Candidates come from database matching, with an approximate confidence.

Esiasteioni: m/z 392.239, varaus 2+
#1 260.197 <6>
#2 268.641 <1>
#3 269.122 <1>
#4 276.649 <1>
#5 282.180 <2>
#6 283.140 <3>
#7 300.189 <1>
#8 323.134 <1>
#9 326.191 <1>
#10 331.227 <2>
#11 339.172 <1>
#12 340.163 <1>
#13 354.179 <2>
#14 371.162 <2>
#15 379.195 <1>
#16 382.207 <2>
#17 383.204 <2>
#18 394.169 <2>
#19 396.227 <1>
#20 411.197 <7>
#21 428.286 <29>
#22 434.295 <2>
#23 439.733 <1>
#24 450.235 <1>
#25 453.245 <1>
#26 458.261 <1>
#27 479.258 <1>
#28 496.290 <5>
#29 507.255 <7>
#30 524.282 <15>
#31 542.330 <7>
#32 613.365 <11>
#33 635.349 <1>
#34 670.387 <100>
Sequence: INQPALK
Match confidence: weak
Peak annotations:
260.197,y2
282.180,PAL internal
340.163,NQP internal
411.197,NQPA internal
428.286,y4
453.245,b4
496.290,a5
507.255,b5-NH3
524.282,b5
670.387,y6

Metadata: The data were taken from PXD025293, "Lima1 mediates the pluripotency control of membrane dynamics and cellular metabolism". Organism of origin: Mus musculus. Recorded for this sample: treatment: proximity-dependent biotinylation of Lima1 interactors; extract: anti-biotin antibody enrichment of biotinylated peptides. Enzyme used for proteolysis: trypsin. Data were collected on timsTOF Pro. Fragments with a clear isotope pattern were recalculated as singly charged ions.